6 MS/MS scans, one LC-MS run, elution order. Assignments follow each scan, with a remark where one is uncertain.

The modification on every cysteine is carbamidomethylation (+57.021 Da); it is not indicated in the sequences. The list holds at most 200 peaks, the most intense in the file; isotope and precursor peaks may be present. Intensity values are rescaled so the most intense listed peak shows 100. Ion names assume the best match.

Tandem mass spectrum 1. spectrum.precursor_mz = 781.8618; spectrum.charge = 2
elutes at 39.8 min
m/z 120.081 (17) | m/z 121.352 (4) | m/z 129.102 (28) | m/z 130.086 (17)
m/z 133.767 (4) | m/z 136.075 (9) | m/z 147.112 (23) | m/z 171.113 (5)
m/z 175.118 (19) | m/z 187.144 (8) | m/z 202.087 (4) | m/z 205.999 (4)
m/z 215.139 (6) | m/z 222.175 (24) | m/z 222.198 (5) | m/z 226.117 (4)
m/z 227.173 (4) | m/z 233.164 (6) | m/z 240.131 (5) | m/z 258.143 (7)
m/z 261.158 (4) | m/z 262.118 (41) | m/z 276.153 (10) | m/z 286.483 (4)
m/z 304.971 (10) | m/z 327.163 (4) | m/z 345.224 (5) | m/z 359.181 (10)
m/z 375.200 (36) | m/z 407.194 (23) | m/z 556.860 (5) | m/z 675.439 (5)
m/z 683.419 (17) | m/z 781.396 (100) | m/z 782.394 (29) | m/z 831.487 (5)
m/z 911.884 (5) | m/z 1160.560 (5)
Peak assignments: none made
Best match: no peptide assigned

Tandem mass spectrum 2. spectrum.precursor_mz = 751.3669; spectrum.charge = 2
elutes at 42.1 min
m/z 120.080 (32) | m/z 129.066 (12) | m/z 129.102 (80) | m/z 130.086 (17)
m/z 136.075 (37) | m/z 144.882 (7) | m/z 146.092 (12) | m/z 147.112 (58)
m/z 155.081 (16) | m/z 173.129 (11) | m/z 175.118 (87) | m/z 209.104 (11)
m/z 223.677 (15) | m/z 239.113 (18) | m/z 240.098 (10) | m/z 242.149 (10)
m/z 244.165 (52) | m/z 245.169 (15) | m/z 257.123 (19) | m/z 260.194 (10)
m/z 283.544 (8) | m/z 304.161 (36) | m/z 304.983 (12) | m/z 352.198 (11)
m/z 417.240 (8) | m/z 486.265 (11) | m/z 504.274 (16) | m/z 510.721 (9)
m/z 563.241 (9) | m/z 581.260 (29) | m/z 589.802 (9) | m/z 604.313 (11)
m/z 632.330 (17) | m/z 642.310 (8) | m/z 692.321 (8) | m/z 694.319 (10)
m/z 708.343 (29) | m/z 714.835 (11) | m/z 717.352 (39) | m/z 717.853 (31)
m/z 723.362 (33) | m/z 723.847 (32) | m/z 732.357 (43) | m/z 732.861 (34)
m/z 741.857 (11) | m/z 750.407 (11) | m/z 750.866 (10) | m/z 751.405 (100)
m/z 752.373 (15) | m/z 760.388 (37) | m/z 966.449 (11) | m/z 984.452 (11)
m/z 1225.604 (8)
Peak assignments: none made
Best match: unidentified

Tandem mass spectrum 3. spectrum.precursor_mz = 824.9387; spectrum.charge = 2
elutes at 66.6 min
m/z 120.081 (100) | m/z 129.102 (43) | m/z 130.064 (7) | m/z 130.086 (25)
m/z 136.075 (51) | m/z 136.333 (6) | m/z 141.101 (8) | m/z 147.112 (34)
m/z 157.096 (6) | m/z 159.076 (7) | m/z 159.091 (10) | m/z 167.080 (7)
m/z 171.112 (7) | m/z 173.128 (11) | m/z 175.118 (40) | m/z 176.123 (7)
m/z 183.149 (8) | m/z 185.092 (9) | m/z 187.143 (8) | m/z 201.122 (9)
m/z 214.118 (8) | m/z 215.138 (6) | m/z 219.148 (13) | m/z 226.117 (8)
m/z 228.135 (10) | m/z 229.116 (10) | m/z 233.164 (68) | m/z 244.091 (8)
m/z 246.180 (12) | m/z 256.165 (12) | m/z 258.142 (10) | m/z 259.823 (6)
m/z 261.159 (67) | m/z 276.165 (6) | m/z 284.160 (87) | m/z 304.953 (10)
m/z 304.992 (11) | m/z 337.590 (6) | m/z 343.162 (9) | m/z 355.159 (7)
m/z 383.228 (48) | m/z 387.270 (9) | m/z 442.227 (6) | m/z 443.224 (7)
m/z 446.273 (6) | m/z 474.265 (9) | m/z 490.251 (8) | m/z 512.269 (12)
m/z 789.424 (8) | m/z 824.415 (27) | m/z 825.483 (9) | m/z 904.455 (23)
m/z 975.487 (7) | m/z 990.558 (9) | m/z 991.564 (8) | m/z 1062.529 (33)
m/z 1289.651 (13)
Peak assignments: none made
Best match: no peptide assigned

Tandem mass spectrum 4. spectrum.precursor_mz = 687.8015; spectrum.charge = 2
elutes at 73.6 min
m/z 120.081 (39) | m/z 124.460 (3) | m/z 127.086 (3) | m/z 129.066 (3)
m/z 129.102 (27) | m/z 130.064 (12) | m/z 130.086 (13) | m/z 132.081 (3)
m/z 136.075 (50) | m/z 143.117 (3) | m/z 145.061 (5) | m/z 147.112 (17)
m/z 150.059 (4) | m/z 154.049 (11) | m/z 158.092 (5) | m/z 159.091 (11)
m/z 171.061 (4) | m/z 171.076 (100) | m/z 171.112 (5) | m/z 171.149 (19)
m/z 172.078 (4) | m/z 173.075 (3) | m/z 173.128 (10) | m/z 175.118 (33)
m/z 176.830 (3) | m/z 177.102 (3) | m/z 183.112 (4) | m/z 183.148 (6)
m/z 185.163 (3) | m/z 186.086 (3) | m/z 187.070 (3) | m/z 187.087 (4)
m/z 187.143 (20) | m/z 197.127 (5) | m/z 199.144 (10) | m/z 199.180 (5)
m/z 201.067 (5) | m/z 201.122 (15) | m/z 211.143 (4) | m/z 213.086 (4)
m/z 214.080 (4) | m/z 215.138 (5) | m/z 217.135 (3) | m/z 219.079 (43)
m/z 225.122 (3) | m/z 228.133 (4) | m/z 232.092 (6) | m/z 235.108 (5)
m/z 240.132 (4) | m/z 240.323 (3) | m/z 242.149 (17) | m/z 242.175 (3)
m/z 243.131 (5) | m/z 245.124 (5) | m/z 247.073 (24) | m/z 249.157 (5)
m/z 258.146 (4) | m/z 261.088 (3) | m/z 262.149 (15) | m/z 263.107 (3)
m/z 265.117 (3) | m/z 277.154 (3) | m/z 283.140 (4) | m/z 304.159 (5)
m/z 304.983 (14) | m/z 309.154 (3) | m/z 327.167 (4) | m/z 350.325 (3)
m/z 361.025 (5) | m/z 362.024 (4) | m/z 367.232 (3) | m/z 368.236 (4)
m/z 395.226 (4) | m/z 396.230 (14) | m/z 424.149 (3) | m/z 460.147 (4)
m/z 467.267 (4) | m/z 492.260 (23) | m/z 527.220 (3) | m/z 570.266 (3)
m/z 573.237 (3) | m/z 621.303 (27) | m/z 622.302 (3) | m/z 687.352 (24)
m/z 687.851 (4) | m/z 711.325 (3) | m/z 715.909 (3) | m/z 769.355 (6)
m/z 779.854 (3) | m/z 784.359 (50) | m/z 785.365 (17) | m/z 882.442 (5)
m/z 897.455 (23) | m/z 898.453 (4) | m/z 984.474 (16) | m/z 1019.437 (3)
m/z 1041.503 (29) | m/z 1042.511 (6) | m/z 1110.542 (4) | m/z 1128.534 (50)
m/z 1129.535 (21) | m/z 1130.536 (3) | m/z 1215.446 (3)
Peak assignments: none made
Best match: no peptide assigned

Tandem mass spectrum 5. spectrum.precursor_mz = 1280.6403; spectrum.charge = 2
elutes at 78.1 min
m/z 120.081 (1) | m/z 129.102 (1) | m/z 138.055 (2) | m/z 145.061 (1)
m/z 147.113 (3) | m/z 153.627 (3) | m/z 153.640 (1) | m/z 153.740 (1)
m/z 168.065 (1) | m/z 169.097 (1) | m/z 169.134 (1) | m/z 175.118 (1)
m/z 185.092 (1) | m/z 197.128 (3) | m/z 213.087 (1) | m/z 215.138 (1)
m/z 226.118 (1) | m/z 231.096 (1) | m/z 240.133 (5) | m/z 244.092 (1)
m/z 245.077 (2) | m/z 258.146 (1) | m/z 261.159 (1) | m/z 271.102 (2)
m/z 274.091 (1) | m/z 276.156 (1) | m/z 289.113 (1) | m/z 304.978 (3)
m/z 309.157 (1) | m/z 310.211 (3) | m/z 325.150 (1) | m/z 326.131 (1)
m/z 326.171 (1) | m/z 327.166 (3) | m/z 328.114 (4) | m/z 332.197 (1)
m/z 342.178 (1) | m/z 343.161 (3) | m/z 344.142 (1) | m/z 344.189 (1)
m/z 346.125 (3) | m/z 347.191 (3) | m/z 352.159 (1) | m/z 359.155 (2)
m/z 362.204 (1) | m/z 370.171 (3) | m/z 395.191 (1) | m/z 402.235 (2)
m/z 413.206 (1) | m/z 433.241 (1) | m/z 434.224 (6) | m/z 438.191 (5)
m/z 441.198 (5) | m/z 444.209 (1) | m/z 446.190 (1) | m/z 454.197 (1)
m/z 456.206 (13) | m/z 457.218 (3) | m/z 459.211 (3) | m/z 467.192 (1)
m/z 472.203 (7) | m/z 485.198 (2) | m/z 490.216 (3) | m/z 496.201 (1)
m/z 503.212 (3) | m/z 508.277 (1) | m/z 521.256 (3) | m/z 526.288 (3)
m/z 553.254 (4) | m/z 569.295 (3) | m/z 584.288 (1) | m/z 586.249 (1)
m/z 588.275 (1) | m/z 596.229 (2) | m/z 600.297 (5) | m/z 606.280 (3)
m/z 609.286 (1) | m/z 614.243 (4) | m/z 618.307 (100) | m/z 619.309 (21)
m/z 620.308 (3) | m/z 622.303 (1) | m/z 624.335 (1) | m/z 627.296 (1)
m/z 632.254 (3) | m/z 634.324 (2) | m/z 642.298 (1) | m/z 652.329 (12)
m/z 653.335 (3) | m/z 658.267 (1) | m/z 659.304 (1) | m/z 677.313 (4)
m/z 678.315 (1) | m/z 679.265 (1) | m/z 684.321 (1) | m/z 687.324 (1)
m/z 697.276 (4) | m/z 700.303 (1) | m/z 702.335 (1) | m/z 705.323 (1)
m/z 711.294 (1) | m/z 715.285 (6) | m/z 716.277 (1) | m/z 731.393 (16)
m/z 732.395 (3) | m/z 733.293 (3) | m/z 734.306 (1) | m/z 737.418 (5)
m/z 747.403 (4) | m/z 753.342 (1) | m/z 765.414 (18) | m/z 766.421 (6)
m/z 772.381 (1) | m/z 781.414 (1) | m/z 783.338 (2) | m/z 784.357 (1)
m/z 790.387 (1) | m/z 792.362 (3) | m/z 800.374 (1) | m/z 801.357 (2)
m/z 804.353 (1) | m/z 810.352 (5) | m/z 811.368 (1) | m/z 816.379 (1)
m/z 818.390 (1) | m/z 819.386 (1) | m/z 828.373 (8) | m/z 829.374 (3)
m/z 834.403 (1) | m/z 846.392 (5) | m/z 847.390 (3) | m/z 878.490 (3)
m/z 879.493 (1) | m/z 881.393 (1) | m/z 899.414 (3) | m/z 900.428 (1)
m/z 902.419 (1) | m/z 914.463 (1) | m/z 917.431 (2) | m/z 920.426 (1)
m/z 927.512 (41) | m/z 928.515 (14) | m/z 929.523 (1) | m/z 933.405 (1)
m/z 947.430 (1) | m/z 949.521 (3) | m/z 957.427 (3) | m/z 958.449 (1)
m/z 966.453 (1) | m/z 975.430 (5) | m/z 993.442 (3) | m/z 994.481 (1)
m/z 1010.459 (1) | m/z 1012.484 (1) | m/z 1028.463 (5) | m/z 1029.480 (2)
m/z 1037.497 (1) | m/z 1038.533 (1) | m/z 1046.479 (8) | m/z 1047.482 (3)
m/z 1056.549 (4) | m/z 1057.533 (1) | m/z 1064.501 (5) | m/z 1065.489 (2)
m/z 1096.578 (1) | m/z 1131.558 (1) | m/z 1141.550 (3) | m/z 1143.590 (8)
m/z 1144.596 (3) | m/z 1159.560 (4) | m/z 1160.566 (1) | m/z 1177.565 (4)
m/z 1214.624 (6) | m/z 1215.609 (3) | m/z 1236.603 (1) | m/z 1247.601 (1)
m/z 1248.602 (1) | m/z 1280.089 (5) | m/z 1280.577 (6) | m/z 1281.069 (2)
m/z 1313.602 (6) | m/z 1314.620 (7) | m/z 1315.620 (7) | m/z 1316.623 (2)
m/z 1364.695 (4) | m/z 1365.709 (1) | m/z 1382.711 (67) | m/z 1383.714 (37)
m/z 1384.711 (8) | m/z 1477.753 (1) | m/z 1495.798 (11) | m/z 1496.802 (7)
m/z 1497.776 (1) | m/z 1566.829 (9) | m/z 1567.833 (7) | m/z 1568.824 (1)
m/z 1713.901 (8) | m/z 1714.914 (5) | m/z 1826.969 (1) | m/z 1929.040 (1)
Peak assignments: none made
Best match: unassigned

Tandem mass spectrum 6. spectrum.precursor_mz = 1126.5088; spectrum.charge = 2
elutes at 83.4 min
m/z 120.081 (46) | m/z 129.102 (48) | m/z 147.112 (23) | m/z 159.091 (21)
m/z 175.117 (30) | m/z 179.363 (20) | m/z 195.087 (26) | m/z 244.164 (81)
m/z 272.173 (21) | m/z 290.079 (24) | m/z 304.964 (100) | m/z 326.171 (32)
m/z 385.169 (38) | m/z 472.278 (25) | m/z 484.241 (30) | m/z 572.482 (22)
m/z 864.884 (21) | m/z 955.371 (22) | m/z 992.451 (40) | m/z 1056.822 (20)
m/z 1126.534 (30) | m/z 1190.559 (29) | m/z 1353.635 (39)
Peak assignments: none made
Best match: not identified

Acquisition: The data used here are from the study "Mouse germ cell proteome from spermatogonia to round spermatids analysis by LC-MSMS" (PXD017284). The sample originates from Mus musculus. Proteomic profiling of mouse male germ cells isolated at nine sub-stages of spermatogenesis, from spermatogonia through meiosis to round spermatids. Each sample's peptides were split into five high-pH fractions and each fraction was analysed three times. Sample details: material: male germ cells; fraction: fraction 2. Proteins were proteolysed with trypsin. Instrument = Q Exactive HF; fragmentation = HCD.